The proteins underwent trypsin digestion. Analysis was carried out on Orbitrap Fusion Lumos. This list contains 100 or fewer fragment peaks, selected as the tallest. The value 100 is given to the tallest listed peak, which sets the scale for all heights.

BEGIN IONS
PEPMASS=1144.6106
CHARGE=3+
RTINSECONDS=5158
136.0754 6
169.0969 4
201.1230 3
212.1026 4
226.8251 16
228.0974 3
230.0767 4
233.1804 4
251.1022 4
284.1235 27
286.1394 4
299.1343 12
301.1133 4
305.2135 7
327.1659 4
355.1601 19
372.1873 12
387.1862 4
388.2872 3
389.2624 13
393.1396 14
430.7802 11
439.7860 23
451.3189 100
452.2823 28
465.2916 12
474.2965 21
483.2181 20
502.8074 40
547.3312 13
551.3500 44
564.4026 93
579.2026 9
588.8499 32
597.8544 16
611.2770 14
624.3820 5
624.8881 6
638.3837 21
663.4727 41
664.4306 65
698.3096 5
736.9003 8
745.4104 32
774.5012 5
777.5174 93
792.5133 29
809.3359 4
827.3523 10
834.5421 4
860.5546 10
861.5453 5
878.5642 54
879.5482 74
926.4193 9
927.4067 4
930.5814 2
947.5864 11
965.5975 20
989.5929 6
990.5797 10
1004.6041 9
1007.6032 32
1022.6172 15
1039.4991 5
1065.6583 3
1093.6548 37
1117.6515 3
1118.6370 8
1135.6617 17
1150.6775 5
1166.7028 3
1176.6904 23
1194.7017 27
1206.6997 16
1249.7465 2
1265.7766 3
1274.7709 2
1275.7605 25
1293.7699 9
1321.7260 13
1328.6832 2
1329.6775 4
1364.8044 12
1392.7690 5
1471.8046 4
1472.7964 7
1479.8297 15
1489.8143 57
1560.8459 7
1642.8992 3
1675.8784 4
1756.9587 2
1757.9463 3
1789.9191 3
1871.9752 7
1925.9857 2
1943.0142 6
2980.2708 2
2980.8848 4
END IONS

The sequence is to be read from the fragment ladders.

The precursor's neutral mass is 3430.810 Da, given m/z 1144.6106 and charge 3+.

y ions read from the C-terminal end; the starting point is water plus a proton (19.018):
y1 451.3189: +432.3011 = K(+304.21)
y2 564.4026: +113.0837 = L/I
y3 663.4727: +99.0701 = V
y4 792.5133: +129.0406 = E
y5 879.5482: +87.0349 = S
y6 1007.6032: +128.0550 = Q
y7 1135.6617: +128.0585 = Q
y8 1206.6997: +71.0380 = A
y9 1321.7260: +115.0263 = D
y10 1392.7690: +71.0430 = A
y11 1489.8143: +97.0453 = P
y12 1560.8459: +71.0316 = A
y13 1675.8784: +115.0325 = D
y14 1789.9191: +114.0407 = N
End of the y ladder to MH+: 1641.90 = an unassigned stretch

Take a proton (1.007) as the start and read the b series from the N-terminus:
b1 452.2823: +451.2750 = F with the terminal +304.21
b2 551.3500: +99.0677 = V
b3 664.4306: +113.0806 = L/I
b4 777.5174: +113.0868 = L/I
b5 878.5642: +101.0468 = T
b6 965.5975: +87.0333 = S
b7 1022.6172: +57.0197 = G
b8 1093.6548: +71.0376 = A
b9 1194.7017: +101.0469 = T
b10 1293.7699: +99.0682 = V
b11 1364.8044: +71.0345 = A
b12 1479.8297: +115.0253 = D
b13 1642.8992: +163.0695 = Y
b15 1871.9752: +229.0760 = tentatively D + N, order unknown
b16 1943.0142: +71.0390 = A

The assignment is [+304.2071]-FVLLTSGATVADYNDAPADAQQSEVLK[+304.2071], and calculation gives its mass as 3430.812 Da. The ladders do not distinguish L from I.

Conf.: 99%
Identified fragments: 136.08: imm. Y | 169.10: int. AP | 201.12: int. TV | 230.08: int. ND | 284.12: int. DAP | 286.14: int. VAD | 301.11: int. NDA | 305.21: whole tag | 355.16: int. DAPA | 387.19: int. TVAD | 393.14: int. DYN | 451.32: y1 | 452.28: b1 | 483.22: int. PADAQ | 551.35: b2 | 564.40: y2 | 611.28: int. PADAQQ | 663.47: y3 | 664.43: b3 | 736.90: y11-NH3²⁺ | 745.41: y11²⁺ | 774.50: y4-H2O | 777.52: b4 | 792.51: y4 | 860.55: b5-H2O | 878.56: b5 | 879.55: y5 | 947.59: b6-H2O | 965.60: b6 | 989.59: y6-H2O | 990.58: y6-NH3 | 1004.60: b7-H2O | 1007.60: y6 | 1022.62: b7 | 1065.66: a8 | 1093.65: b8 | 1117.65: y7-H2O | 1118.64: y7-NH3 | 1135.66: y7 | 1166.70: a9 | 1176.69: b9-H2O | 1194.70: b9 | 1206.70: y8 | 1265.78: a10 | 1275.76: b10-H2O | 1293.77: b10 | 1321.73: y9 | 1364.80: b11 | 1392.77: y10 | 1471.80: y11-H2O | 1472.80: y11-NH3 | 1479.83: b12 | 1489.81: y11 | 1560.85: y12 | 1642.90: b13 | 1675.88: y13 | 1789.92: y14 | 1871.98: b15 | 1925.99: b16-NH3 | 1943.01: b16